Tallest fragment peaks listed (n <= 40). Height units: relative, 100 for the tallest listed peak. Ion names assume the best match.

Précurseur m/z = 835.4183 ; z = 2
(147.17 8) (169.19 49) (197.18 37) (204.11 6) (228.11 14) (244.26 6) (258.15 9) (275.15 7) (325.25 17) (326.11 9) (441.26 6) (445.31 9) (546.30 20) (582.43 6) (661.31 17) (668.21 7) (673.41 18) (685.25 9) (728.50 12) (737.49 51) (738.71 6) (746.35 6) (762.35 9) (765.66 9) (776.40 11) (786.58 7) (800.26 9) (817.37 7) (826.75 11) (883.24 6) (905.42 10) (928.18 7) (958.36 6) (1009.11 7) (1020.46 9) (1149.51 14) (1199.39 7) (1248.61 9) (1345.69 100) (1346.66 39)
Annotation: 147.17 y1 +K, 275.15 y2 +Q, 445.31 y4 +GL, 546.30 y5 +T, 661.31 y6 +D, 776.40 y7 +D, 905.42 y8 +E, 1020.46 y9 +D, 1149.51 y10 +E, 1248.61 y11 +V, 1345.69 y12 +P, 673.41 y12++, 737.49 y13++ +K, 197.18 b2 +PV, 325.25 b3 +K, 762.35 b14++, 258.15 y2-NH3, 728.50 y13-H2O++, 169.19 a2, 826.75 p-H2O++, 1346.66 y12 isotope
Putative peptide: PVKPVEDEDDTGLQK
Estimated confidence: 99%
Mods: none | Chemical formula: C71H116N18O28 | Calculated mass: 1668.8206 Da | Backbone bonds with an ion: 12 of 14 | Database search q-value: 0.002 | Species: Mus musculus | Precursor neutral mass: 1668.822 Da

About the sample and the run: Taxon: Mus musculus. Conditions of this sample: material: pancreatic cancer cells; genotype: wild type (parental); extract: cell surface biotinylation enrichment. The protease used was trypsin. Peptides were fragmented with HCD and the spectra were recorded on Orbitrap Fusion Lumos. The fragment scans are low resolution (about ±0.5 m/z).